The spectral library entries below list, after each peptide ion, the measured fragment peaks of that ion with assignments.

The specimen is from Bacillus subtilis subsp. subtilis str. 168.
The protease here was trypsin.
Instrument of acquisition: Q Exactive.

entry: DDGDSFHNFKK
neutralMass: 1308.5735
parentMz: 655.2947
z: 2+
masses: [936.644, 907.480, 888.330, 820.462, 774.270, 673.375, 638.326, 637.337, 545.283, 540.267, 536.321, 516.266, 481.245, 460.202, 454.243, 382.211, 353.183, 339.681, 288.082, 286.152, 276.169, 275.207, 252.110, 242.149, 231.061, 203.067, 187.834, 185.056, 175.119, 173.056, 159.077, 147.113, 130.087, 129.102, 128.090, 110.072, 101.072, 100.593]
heights: [6, 18, 8, 6, 7, 16, 11, 37, 8, 7, 23, 49, 19, 5, 9, 8, 12, 6, 18, 32, 10, 17, 15, 7, 43, 27, 5, 33, 48, 6, 5, 60, 41, 100, 5, 31, 5, 5]
label: [null, "y7", null, null, "b7", "y5", null, null, null, "y9^2", "y4", null, null, null, "y7^2", null, null, null, "b3", null, "internal-FK", "y2", "internal-HN", null, "b2", "a2", null, null, null, "internal-DG", null, "y1", "y1-NH3", "y1-H2O", null, "H immonium", null, null]
Confidence: almost certain

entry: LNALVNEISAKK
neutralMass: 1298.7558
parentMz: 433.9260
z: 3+
masses: [888.518, 789.443, 546.361, 377.738, 370.096, 326.942, 299.173, 282.004, 275.208, 254.151, 228.134, 226.037, 211.107, 187.144, 186.088, 185.166, 185.129, 183.113, 175.120, 169.097, 158.092, 157.134, 155.071, 147.113, 130.086, 129.102, 120.081, 106.701, 102.056]
heights: [38, 44, 13, 8, 8, 10, 43, 9, 11, 15, 30, 11, 12, 11, 16, 13, 48, 31, 12, 10, 22, 49, 16, 23, 17, 100, 18, 8, 18]
label: ["y8", "y7", "y5", null, null, null, "b3", null, "y2", null, "b2", null, "b2-NH3", null, null, null, null, null, null, null, null, null, null, "y1", "y1-NH3", "y1-H2O", null, null, "E immonium"]
Confidence: almost certain

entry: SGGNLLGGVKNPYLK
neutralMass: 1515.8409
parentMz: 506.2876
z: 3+
masses: [1149.506, 1088.650, 1062.473, 977.584, 975.565, 942.541, 925.414, 924.407, 918.552, 910.515, 861.526, 829.459, 796.369, 795.363, 762.455, 716.385, 715.414, 687.397, 686.904, 648.792, 634.357, 616.335, 611.294, 601.372, 593.295, 575.260, 569.341, 520.314, 497.256, 467.266, 456.256, 450.230, 438.238, 429.211, 423.262, 412.186, 410.237, 409.223, 384.187, 375.167, 354.152, 353.219, 342.176, 338.186, 336.148, 316.126, 314.182, 299.100, 297.154, 285.157, 282.959, 271.106, 267.110, 260.197, 257.163, 249.098, 242.186, 240.136, 239.115, 235.109, 233.130, 229.094, 228.135, 227.177, 225.099, 219.113, 211.277, 207.114, 207.087, 202.082, 201.099, 200.140, 199.182, 197.105, 191.118, 184.073, 183.114, 175.119, 175.088, 172.072, 171.113, 159.093, 158.094, 157.062, 155.119, 155.046, 147.113, 145.061, 143.118, 136.076, 130.087, 130.066, 129.102, 127.051, 120.081, 117.066, 115.088, 115.051, 110.072, 103.055]
heights: [1, 29, 7, 2, 59, 3, 16, 3, 6, 2, 2, 8, 14, 5, 12, 2, 3, 2, 4, 2, 9, 5, 3, 4, 2, 4, 3, 23, 2, 3, 6, 2, 5, 3, 2, 2, 10, 4, 3, 3, 6, 5, 7, 3, 4, 6, 11, 3, 4, 16, 3, 6, 8, 16, 4, 2, 2, 6, 3, 2, 4, 18, 8, 1, 12, 7, 5, 3, 1, 9, 7, 10, 6, 2, 42, 6, 4, 12, 3, 24, 3, 3, 2, 5, 2, 2, 29, 44, 8, 12, 16, 4, 36, 4, 100, 35, 1, 5, 21, 2]
label: [null, "y10", null, null, "y9", null, null, null, "y8", null, "y7", null, null, null, "y6", null, "y14^2", null, "y13^2", null, "y5", null, null, "y11^2", null, null, null, "y4", null, null, null, null, null, "b5", "y3", "b5-NH3", null, null, null, "internal-NPY", null, null, "internal-GGNL", null, null, "b4", null, "b4-NH3", null, "internal-GNL", null, null, null, "y2", null, null, "y2-H2O", null, null, null, null, "internal-GGN", "internal-LGG", null, null, null, null, null, null, "b3", null, null, null, null, null, "b3-H2O", null, null, null, null, null, null, null, null, null, null, "y1", "b2", null, "Y immonium", "y1-NH3", null, "y1-H2O", "b2-H2O", null, "a2", null, null, null, null]
Confidence: almost certain

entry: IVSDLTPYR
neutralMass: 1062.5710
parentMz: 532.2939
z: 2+
masses: [1070.411, 950.494, 922.499, 851.427, 837.367, 835.451, 833.423, 809.414, 807.395, 771.465, 770.463, 764.398, 736.393, 716.351, 712.371, 702.358, 688.350, 684.389, 680.361, 676.353, 649.369, 645.347, 599.290, 587.277, 585.295, 557.299, 536.285, 514.205, 512.261, 496.242, 492.251, 484.330, 474.256, 466.745, 459.237, 441.221, 435.234, 418.209, 415.223, 369.230, 360.235, 327.203, 316.150, 314.169, 312.180, 302.135, 292.067, 276.157, 258.145, 244.167, 244.100, 243.136, 235.143, 233.096, 228.134, 224.041, 215.139, 213.160, 211.639, 211.614, 211.145, 201.124, 200.140, 199.182, 197.129, 192.069, 187.108, 187.090, 185.165, 183.149, 183.113, 175.119, 174.058, 173.129, 173.092, 171.113, 158.093, 157.134, 157.061, 155.118, 155.082, 147.113, 147.059, 143.118, 143.083, 138.092, 136.076, 130.086, 130.051, 130.033, 129.102, 127.087, 120.081, 116.071, 115.087, 112.088, 110.072, 104.017, 102.055, 101.071]
heights: [2, 15, 3, 100, 2, 2, 2, 5, 3, 2, 1, 8, 2, 2, 8, 5, 1, 4, 5, 2, 26, 1, 20, 2, 3, 2, 10, 1, 2, 3, 2, 2, 4, 2, 2, 3, 10, 13, 2, 2, 1, 2, 2, 1, 7, 1, 4, 2, 3, 5, 2, 3, 2, 2, 4, 3, 5, 22, 3, 1, 3, 10, 15, 1, 2, 4, 3, 3, 82, 8, 3, 19, 2, 6, 2, 5, 2, 2, 1, 3, 4, 7, 3, 6, 2, 9, 7, 4, 1, 2, 10, 2, 6, 3, 3, 1, 15, 3, 7, 2]
label: [null, "y8", null, "y7", null, null, "y7-H2O", null, null, null, null, "y6", null, null, null, null, null, null, null, null, "y5", null, null, null, null, null, "y4", null, null, null, null, null, null, "y8-H2O^2", null, null, "y3", "y3-NH3", "b4", null, null, null, "internal-SDL", null, null, "internal-VSD", null, null, null, null, null, null, null, null, null, null, "internal-LT", "b2", null, null, null, null, null, null, "internal-LT-H2O", null, "internal-VS", null, "a2", null, null, "y1", null, null, null, null, "y1-NH3", null, null, null, null, null, null, null, null, null, "Y immonium", null, null, null, null, null, null, null, null, "R-NH3 immonium", null, null, null, null]
Confidence: almost certain